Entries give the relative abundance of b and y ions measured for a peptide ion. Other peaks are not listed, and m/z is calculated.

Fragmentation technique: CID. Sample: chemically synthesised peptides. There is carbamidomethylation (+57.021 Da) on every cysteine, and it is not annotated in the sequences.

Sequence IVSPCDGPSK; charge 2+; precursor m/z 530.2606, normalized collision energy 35
213.1598	234	b2
234.1448	2	y2
252.1266	1	y5^2
300.1918	132	b3
331.1976	4	y3
332.1420	4	y6^2
380.6683	47	y7^2
388.2191	37	y4
397.2445	3	b4
424.1844	356	y8^2
473.7186	19	y9^2
503.2460	21	y5
557.2752	4	b5
663.2767	8	y6
672.3021	26	b6
729.3236	5	b7
760.3294	327	y7
826.3763	2	b8
847.3615	999	y8
913.4084	8	b9
946.4299	22	y9

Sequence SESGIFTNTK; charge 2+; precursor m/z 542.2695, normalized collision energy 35
217.0819	369	b2
248.1605	28	y2
304.1139	80	b3
361.1354	37	b4
362.2034	102	y3
362.2054	102	y6^2
434.2322	102	y8^2
463.2511	247	y4
474.2195	294	b5
498.7535	13	y9^2
610.3195	978	y5
621.2878	75	b6
722.3356	36	b7
723.4036	109	y6
780.4250	221	y7
836.3785	15	b8
867.4570	999	y8
937.4261	16	b9
996.4996	1	y9

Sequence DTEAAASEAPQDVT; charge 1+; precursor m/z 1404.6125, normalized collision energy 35
417.1616	1	b4
462.2195	2	y4
488.1987	8	b5
559.2358	356	b6
559.2722	356	y5
630.3093	186	y6
646.2679	11	b7
759.3519	32	y7
775.3104	26	b8
846.3476	375	b9
846.3840	375	y8
917.4211	50	y9
943.4003	13	b10
988.4582	45	y10
1059.4952	36	y11
1071.4589	34	b11
1186.4858	56	b12
1188.5378	23	y12
1285.5543	999	b13
1289.5856	6	y13

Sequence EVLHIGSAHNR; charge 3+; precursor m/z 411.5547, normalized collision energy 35
145.0846	22	y2^2
175.1190	516	y1
213.6140	297	y3^2
229.1183	164	b2
240.1343	54	b4^2
249.1326	149	y4^2
289.1619	369	y2
321.1593	713	y6^2
325.1870	249	b6^2
342.2024	254	b3
368.7030	286	b7^2
377.7014	900	y7^2
404.2216	176	b8^2
426.2208	165	y3
446.2308	708	y8^2
472.7511	462	b9^2
479.2613	359	b4
502.7729	999	y9^2
529.7725	561	b10^2
552.3071	380	y10^2
584.2899	127	y5
592.3453	21	b5
641.3114	55	y6
649.3668	101	b6
754.3954	56	y7
807.4359	9	b8

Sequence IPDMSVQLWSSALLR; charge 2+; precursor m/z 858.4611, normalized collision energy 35
288.2030	60	y2
326.1711	86	b3
401.2871	88	y3
457.2115	55	b4
472.3242	121	y4
473.2794	63	y8^2
537.3087	10	y9^2
544.2435	67	b5
559.3562	307	y5
630.3589	21	y11^2
643.3120	134	b6
646.3882	750	y6
753.3927	115	y13^2
771.3705	277	b7
832.4676	999	y7
884.4546	279	b8
945.5516	562	y8
1070.5339	88	b9
1073.6102	515	y9
1157.5659	42	b10
1172.6786	131	y10
1244.5980	12	b11
1259.7107	152	y11
1315.6351	28	b12
1390.7511	48	y12
1428.7191	19	b13
1505.7781	31	y13
1541.8032	9	b14
1602.8308	1	y14

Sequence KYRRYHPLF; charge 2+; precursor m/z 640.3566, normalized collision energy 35
279.1703	100	y2
292.1656	16	b2
376.2231	369	y3
384.2192	32	b5^2
448.2667	129	b3
452.7487	706	b6^2
513.2820	76	y4
557.8171	999	b8^2
576.3091	380	y8^2
604.3678	714	b4
676.3453	117	y5
767.4311	136	b5
832.4464	159	y6
904.4901	183	b6
988.5475	20	y7
1001.5428	79	b7
1151.6108	18	y8

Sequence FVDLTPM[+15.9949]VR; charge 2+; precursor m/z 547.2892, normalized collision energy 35
175.1190	7	y1
247.1441	254	b2
259.6414	2	y4^2
274.1874	6	y2
310.1653	1	y5^2
362.1711	197	b3
366.7073	3	y6^2
421.2228	6	y3
424.2207	13	y7^2
473.7549	9	y8^2
475.2551	205	b4
518.2755	794	y4
576.3028	424	b5
619.3232	512	y5
673.3555	4	b6
732.4073	172	y6
820.3909	3	b7
847.4342	999	y7
919.4594	20	b8
946.5026	9	y8

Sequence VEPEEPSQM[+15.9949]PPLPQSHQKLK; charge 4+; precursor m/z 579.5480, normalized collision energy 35
172.7883	3	y4^3
218.4746	6	y5^3
229.1183	215	b2
260.1969	9	y2
290.1715	5	y7^3
322.5224	31	y8^3
326.1711	19	b3
327.2083	11	y5^2
360.2171	5	y9^3
370.7243	16	y6^2
388.2918	13	y3
392.5680	24	y10^3
424.9189	155	y11^3
455.2137	37	b4
473.9308	181	y12^3
483.2800	59	y8^2
516.6169	243	y13^3
539.8220	33	y9^2
577.9785	1	y15^3
584.2562	49	b5
620.9927	30	y16^3
636.8748	999	y11^2
653.4093	11	y5
664.0070	7	y17^3
681.3090	26	b6
685.9984	17	b18^3
710.3925	334	y12^2
723.6930	11	b19^3
739.3721	24	y19^3
768.3410	68	b7
774.4218	85	y13^2
866.4642	11	y15^2
868.4999	7	y7
896.3996	43	b8
900.4171	36	b16^2
964.4464	7	b17^2
965.5527	9	y8
1028.4939	16	b18^2
1043.4351	29	b9
1044.0331	13	y18^2
1175.6896	2	y10

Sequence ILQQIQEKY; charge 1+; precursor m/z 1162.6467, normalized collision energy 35
355.2340	139	b3
439.2187	85	y3
483.2926	466	b4
567.2773	352	y4
596.3766	631	b5
680.3614	397	y5
724.4352	390	b6
808.4199	228	y6
853.4778	999	b7
936.4785	266	y7
981.5728	374	b8
1049.5626	94	y8

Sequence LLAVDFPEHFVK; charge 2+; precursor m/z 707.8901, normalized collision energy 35
227.1754	129	b2
246.1812	18	y2
298.2125	186	b3
378.7056	14	y6^2
393.2496	63	y3
397.2809	56	b4
452.2398	72	y7^2
509.7533	76	y8^2
512.3079	125	b5
530.3085	73	y4
559.2875	241	y9^2
585.3031	46	b10^2
594.8060	999	y10^2
634.8373	7	b11^2
651.3481	187	y11^2
659.3511	146	y5
659.3763	146	b6
756.4039	679	y6
756.4291	679	b7
885.4716	44	b8
903.4723	544	y7
1018.4993	820	y8
1022.5306	79	b9
1117.5676	224	y9
1169.5990	74	b10
1188.6047	278	y10
1268.6674	129	b11
1301.6888	3	y11

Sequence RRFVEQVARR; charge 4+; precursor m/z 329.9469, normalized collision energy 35
105.0747	1	b2^3
111.0782	1	y2^3
134.7572	15	y3^3
154.0975	2	b3^3
157.1084	135	b2^2
166.1137	9	y2^2
175.1190	347	y1
187.1203	72	b4^3
201.6322	57	y3^2
230.6426	47	b3^2
251.1664	67	y4^2
253.4804	7	y6^3
280.1768	90	b4^2
286.5032	19	y7^3
313.2095	52	b2
315.1957	733	y5^2
331.2201	1	y2
344.6981	301	b5^2
379.7170	460	y6^2
381.5562	569	b9^3
387.5598	999	y9^3
402.2572	92	y3
408.7274	789	b6^2
429.2512	272	y7^2
458.2616	163	b7^2
460.2779	5	b3
493.7802	132	b8^2
501.3256	21	y4
502.7854	285	y8^2
559.3463	4	b4
580.8360	9	y9^2
629.3842	25	y5
758.4268	1	y6
816.4475	1	b6
986.5530	1	b8

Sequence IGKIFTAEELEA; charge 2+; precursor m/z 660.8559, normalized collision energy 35
219.0975	98	y2
299.2078	136	b3
332.1816	96	y3
366.2262	2	b7^2
412.2918	220	b4
430.7475	11	b8^2
461.2242	105	y4
495.2687	138	b9^2
551.8108	188	b10^2
559.3602	927	b5
575.8032	29	y10^2
590.2668	187	y5
604.3139	24	y11^2
616.3321	999	b11^2
731.4450	508	b7
762.3516	348	y7
860.4876	497	b8
909.4200	145	y8
989.5302	582	b9
1022.5041	75	y9
1102.6143	991	b10
1150.5990	35	y10
1207.6205	43	y11
1231.6569	18	b11

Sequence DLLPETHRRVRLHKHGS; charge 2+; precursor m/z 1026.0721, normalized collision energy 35
300.1302	2	y3
428.2252	2	y4
481.7563	1	b8^2
545.3231	1	y9^2
565.2841	9	y5
609.3411	1	b10^2
623.3736	3	y10^2
669.3454	1	b6
678.3682	24	y6
687.3917	7	b11^2
691.9031	12	y11^2
742.4269	110	y12^2
743.9337	7	b12^2
806.9482	10	y13^2
834.4693	23	y7
855.4745	57	y14^2
876.5106	37	b14^2
912.0166	32	y15^2
933.5377	34	y8
945.0401	37	b15^2
962.5054	45	b8
968.5587	999	y16^2
973.5508	228	b16^2
1089.6388	26	y9
1118.6066	7	b9
1217.6749	7	b10
1245.7400	7	y10
1373.7760	12	b11
1483.8466	1	y12
1486.8601	3	b12
1612.8892	1	y13
1623.9191	1	b13
1889.0729	1	b15